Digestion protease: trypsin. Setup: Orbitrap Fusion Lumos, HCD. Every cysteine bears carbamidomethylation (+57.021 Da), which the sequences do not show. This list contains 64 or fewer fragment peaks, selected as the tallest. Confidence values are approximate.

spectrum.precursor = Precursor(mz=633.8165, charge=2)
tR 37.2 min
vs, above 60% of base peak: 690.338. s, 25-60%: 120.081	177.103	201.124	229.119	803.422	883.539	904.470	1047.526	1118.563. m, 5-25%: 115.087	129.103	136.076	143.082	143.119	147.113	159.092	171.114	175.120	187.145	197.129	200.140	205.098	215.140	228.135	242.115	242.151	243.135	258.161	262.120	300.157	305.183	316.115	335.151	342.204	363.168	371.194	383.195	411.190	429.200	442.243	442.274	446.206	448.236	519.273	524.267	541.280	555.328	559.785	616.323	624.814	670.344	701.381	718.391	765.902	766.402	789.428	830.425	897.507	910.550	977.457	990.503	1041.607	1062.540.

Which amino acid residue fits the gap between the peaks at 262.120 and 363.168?
Between the peaks lies a gap of 101.048, matching threonine (T), for which the residue mass is 101.048.

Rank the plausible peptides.
  GFGTTIGNAICR - 0.99

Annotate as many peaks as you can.
ion	m/z
imm F	120.081
y1	175.120
a2	177.103
b2	205.098
b3	262.120
y2	335.151
b4	363.168
b5-H2O	446.206
y3	448.236
y4	519.273
precursor-H2O^2	624.814
y6	690.338
y7	803.422
y8	904.470
y10	1062.540
Likely also present: AAVEEGIIAGGGSAYIHASK (3+), giving b2 143.082, y1 147.113, b3 242.151, y3 305.183, b4 371.194, y4 442.243, y5 555.328, b7 670.344, y6 718.391, y7 789.428, y10 990.503, y11 1047.526, y12 1118.563